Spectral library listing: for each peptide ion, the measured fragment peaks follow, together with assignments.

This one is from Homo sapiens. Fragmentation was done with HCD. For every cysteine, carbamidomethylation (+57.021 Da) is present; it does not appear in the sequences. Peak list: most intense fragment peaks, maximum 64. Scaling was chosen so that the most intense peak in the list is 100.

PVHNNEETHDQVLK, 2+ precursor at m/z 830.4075
110.072   65 [H immonium] / 129.102   17 [y1-H2O] / 138.066   6 / 147.113   11 [y1] / 169.133   14 [a2] / 197.129   5 [b2] / 209.139   12 / 222.028   7 / 222.054   10 / 237.133   16 /
252.109   7 / 260.196   17 [y2] / 261.155   15 / 265.130   12 / 334.186   21 [b3] / 369.113   5 / 413.130   14 / 458.297   5 / 487.322   7 [y4] / 489.250   17 /
527.174   7 / 553.214   27 / 584.320   5 / 587.245   6 [b10²⁺] / 595.762   12 / 602.334   100 / 602.757   20 / 607.738   5 / 624.317   6 / 626.287   13 /
637.275   7 / 638.237   5 / 640.277   14 / 646.298   22 / 651.277   44 [b11²⁺] / 656.252   21 / 692.307   6 [b12-NH3²⁺] / 699.216   23 / 700.813   21 [b12²⁺] / 708.341   20 /
716.281   5 / 723.836   6 [y12-NH3²⁺] / 724.381   20 / 725.408   7 / 732.350   53 [y12²⁺] / 738.342   14 / 739.342   25 / 777.881   7 / 781.877   5 [y13²⁺] / 786.867   6 /
787.373   12 / 800.358   11 / 821.894   12 [prec-NH3²⁺] / 880.488   18 / 900.567   33 / 901.559   12 / 924.510   5 / 1067.415   6 / 1098.535   5 [y9] / 1173.500   7 [b10] /
1212.582   14 [y10] / 1326.632   28 [y11] / 1327.618   13 / 1463.703   6 [y12]
Estimated probability: 99%

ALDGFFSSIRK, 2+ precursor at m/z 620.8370
120.075   1 / 120.081   21 [F immonium] / 129.102   2 [y1-H2O] / 136.076   2 / 147.113   2 [y1] / 157.121   4 / 157.133   93 [a2] / 177.102   3 [GF-CO internal] / 185.116   2 / 185.128   37 [b2] /
205.096   2 [GF internal] / 229.118   4 [LD internal] / 259.180   4 / 284.006   3 / 287.176   4 / 300.155   11 [b3] / 303.214   3 [y2] / 314.132   3 / 315.941   3 / 320.123   14 [DGF internal] /
357.174   13 [b4] / 373.150   3 / 391.160   13 / 391.655   3 / 402.198   4 / 447.056   3 / 459.224   5 / 462.269   4 / 471.259   30 [y8²⁺] / 476.249   16 [a5] /
491.143   3 / 503.329   24 [y4] / 504.247   4 [b5] / 528.777   42 [y9²⁺] / 585.316   16 [y10²⁺] / 590.363   50 [y5] / 591.357   14 / 607.107   4 / 609.332   12 / 611.832   5 [prec-H2O²⁺] /
737.429   96 [y6] / 884.500   24 [y7] / 910.429   5 / 928.448   15 / 941.516   48 [y8] / 1039.515   7 [y9-NH3] / 1056.546   100 [y9] / 1258.753   4
Estimated probability: 99%

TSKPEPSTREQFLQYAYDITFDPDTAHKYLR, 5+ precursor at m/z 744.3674
110.071   4 [H immonium] / 119.049   6 / 120.081   12 [F immonium] / 129.102   22 / 136.075   53 [Y immonium] / 175.119   8 [y1] / 187.143   4 [IT-CO internal] / 201.122   12 [DI-CO internal] / 207.112   9 [YA-CO internal] / 213.087   5 [DP internal] /
215.138   2 [IT internal] / 221.128   12 [TF-CO internal] / 227.102   5 [PE internal] / 229.117   2 [DI internal] / 235.106   7 [YA internal] / 249.122   4 [TF internal] / 279.096   9 [YD internal] / 288.202   4 [y2] / 350.136   4 [AYD internal] / 364.148   7 [TFD internal] /
444.755   12 [y7²⁺] / 451.264   12 [y3] / 501.261   2 [b13³⁺] / 522.231   2 [PDTAH internal] / 541.789   8 [y9-H2O²⁺] / 544.279   2 / 550.794   100 [y9²⁺] / 579.362   12 [y4] / 608.307   12 [y10²⁺] / 612.299   4 [b11-H2O²⁺] /
621.310   8 [b11²⁺] / 657.331   6 / 681.841   19 [y11²⁺] / 686.334   2 [b12-NH3²⁺] / 694.841   25 [b12²⁺] / 703.369   2 / 716.417   17 [y5] / 721.371   6 / 732.365   32 [y12²⁺] / 751.385   15 [b13²⁺] /
760.393   4 / 787.454   6 [y6] / 788.904   12 [y13²⁺] / 806.405   2 [b14-H2O²⁺] / 806.908   7 [b14-NH3²⁺] / 815.412   41 [b14²⁺] / 838.411   5 / 846.423   12 [y14²⁺] / 882.952   2 / 888.507   16 [y7] /
889.497   5 / 896.947   11 [b15²⁺] / 927.947   5 [y15²⁺] / 928.455   8 [y15²⁺ iso1] / 932.468   12 [b16²⁺] / 932.957   10 / 1003.534   2 [y8] / 1051.523   4 / 1071.505   11 [b18²⁺] / 1087.559   2 /
1100.581   35 [y9] / 1185.597   4 / 1215.611   7 [y10] / 1313.645   5
Estimated probability: 99%